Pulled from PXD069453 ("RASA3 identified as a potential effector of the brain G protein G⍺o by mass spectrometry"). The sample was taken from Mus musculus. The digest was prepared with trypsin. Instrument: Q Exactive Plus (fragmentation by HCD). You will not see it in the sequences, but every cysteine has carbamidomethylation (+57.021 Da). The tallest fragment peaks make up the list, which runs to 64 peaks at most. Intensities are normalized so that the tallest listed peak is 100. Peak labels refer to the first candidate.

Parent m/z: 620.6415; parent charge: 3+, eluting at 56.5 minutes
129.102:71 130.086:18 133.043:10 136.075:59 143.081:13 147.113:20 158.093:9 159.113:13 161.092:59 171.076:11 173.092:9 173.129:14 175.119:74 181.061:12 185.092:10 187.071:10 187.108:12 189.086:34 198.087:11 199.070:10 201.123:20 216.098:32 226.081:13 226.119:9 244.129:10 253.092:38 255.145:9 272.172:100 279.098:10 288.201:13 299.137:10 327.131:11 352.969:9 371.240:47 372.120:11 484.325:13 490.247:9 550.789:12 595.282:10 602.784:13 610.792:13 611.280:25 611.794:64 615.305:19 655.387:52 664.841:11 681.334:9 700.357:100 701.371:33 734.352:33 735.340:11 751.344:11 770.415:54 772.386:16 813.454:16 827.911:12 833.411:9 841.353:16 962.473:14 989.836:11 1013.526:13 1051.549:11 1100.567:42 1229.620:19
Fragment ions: y1 +R (175.12) | y2 +P (272.17) | y3 +V (371.24) | y4 +L (484.33) | y6 +GN (655.39) | y7 +D (770.42) | y9 +DK (1013.53) | y10 +S (1100.57) | y10++ (550.79) | y11 +E (1229.62) | y11++ (615.31) | y12++ +V (664.84) | y14++ +NT (772.39) | b2 +TS (189.09) | y1-NH3 (158.09) | y2-NH3 (255.15) | y15-NH3++ (827.91) | b2-H2O (171.08) | b3-H2O (299.14) | a2 (161.09) | internal TV-CO (173.13) | internal SQ-H2O (198.09) | internal TV (201.12) | internal SQ (216.10) | internal DK (244.13)
Likeliest peptide: TSQNTVESDKDGNLVPR [99%]
Modifications: none | Chemical formula: C75H126N24O31 | Precursor mass error: +0.3 ppm | Matched intensity: 47% | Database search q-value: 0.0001